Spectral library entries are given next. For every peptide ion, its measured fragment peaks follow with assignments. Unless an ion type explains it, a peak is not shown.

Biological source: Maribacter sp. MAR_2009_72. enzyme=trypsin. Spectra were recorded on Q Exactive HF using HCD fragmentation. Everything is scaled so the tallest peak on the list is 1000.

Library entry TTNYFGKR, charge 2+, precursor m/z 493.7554
74.060/531 a1
84.081/940 imm(K-NH3)
87.055/425 imm(N)
112.087/222 imm(R-NH3)
136.076/580 imm(Y)
158.092/219 y1-NH3
175.106/532 a2
175.119/676 y1
203.103/938 b2
360.233/510 y3
443.232/314 y7^2+
484.749/301 precursor-H2O^2+
507.302/846 y4
670.362/536 y5
767.381/224 y6-NH3
784.407/1000 y6
Confidence in the match: 0.99